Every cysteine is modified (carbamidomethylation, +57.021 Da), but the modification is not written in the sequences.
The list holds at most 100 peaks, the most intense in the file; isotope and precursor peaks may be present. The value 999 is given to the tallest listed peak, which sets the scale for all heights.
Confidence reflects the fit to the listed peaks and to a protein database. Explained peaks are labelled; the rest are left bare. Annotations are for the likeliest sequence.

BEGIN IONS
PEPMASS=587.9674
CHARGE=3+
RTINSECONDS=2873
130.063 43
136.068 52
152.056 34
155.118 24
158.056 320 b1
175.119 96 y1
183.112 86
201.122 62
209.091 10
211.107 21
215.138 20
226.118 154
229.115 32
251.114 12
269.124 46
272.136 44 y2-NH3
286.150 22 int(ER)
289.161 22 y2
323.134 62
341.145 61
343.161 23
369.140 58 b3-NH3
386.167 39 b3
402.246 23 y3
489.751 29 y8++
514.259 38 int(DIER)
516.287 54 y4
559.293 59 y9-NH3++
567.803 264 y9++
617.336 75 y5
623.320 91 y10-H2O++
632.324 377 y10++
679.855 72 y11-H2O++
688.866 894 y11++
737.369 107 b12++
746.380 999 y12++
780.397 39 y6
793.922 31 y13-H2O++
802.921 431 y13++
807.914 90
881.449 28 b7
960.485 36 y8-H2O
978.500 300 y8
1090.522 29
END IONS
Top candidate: [Carbamyl]-NLDIERPTYTNLNR (highly likely, 90%)
Modified residues: carbamylation on the N-terminus; Chemical formula: C74H120N24O26; Explained intensity: 84%; Cleavages seen: 13 of 13; Measured neutral mass: 1760.880 Da

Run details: Organism(s): Homo sapiens. The sample: material: cancer cell line. The proteins were cleaved with trypsin. Instrument used: Q Exactive Plus.